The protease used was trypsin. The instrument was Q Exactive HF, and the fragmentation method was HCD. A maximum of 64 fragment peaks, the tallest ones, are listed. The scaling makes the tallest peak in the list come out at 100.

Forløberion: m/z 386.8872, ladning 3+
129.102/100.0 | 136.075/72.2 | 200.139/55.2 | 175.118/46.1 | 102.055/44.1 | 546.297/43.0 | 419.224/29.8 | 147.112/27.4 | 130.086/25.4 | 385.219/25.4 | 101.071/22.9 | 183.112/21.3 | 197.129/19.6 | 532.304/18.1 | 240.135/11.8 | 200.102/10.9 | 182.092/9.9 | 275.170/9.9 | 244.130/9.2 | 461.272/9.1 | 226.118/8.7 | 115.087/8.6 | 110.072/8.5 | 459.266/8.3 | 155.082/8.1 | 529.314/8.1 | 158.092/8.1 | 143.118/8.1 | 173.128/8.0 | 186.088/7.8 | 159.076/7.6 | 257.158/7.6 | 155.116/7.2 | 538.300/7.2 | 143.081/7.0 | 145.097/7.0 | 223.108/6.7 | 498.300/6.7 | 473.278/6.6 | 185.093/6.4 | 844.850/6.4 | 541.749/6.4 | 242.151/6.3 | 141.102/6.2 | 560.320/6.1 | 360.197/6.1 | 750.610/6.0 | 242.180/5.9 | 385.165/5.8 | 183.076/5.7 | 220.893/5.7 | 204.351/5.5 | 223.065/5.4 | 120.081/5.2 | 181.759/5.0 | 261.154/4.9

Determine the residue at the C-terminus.
It is lysine (K).

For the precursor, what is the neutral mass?
First m/z − 1.00728, then × 3: 1157.640 Da.

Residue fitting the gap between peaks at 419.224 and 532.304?
Observed 113.080, residue mass 113.084, matched to leucine or isoleucine (L/I).

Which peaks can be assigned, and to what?
101.07 is imm(Q) | 102.06 is imm(E) | 120.08 is b2-H2O(2+) | 129.10 is y1-H2O | 130.09 is y1-NH3 | 147.11 is y1 | 240.14 is b2-NH3 | 244.13 is y2-NH3 | 257.16 is b2 | 261.15 is y2 | 385.22 is b3 | 419.22 is y4 | 498.30 is b4 | 532.30 is y5

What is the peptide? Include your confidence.
KQQIEIGTNK
Assignment confidence: confident, 99%

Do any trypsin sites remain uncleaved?
It contains 1, located after K1.

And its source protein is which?
Signal recognition particle subunit SRP72 (PCOR1329_LOCUS83346, A0ABN9Y7X1, Prorocentrum cordatum), residues 310 to 319.